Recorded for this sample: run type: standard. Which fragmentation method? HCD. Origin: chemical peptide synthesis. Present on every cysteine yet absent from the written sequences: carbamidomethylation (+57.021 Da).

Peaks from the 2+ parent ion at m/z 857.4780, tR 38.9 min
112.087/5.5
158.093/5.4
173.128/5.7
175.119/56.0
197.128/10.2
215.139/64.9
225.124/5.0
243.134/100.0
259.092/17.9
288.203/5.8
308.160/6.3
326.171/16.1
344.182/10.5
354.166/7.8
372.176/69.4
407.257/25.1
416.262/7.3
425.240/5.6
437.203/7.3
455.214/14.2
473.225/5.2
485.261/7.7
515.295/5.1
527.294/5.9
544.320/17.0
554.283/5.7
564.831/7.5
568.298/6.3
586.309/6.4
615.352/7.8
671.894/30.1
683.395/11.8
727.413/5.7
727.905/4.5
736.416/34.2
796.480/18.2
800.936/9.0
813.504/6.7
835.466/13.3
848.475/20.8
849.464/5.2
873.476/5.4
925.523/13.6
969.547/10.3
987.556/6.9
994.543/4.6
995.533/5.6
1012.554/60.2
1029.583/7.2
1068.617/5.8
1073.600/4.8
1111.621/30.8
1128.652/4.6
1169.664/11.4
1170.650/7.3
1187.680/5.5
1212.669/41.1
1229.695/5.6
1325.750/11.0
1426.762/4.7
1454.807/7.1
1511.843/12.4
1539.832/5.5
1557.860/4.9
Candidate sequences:
  LEELTVSELRQQLR (0.99)
Modified residues: none
Molecular formula: C73H128N22O25
Monoisotopic mass: 1712.9421 Da
Precursor error: -0.4 ppm
Backbone bonds with an ion: 11 of 13
Measured neutral mass: 1712.941 Da
Assignments:
* 112.087 = Imm-R-NH3
* 158.093 = y1-NH3+
* 175.119 = y1+
* 215.139 = a2+
* 225.124 = b2-H2O+
* 243.134 = b2+
* 259.092 = internal EE
* 288.203 = y2+
* 344.182 = a3+
* 354.166 = b3-H2O+
* 372.176 = b3+
* 416.262 = y3+
* 473.225 = internal EELT
* 485.261 = b4+
* 515.295 = y8++
* 527.294 = y4-NH3+
* 544.320 = y4+
* 564.831 = y9++
* 568.298 = b5-H2O+
* 586.309 = b5+
* 615.352 = y10++
* 671.894 = y11++
* 683.395 = y5-NH3+
* 727.413 = y12-H2O++
* 727.905 = y12-NH3++
* 736.416 = y12++
* 796.480 = y6-NH3+
* 800.936 = y13++
* 813.504 = y6+
* 848.475 = prec-H2O++
* 925.523 = y7-NH3+
* 1012.554 = y8-NH3+
* 1029.583 = y8+
* 1111.621 = y9-NH3+
* 1128.652 = y9+
* 1212.669 = y10-NH3+
* 1229.695 = y10+
* 1325.750 = y11-NH3+
* 1426.762 = b12+
* 1454.807 = y12-NH3+
* 1511.843 = a13+
* 1539.832 = b13+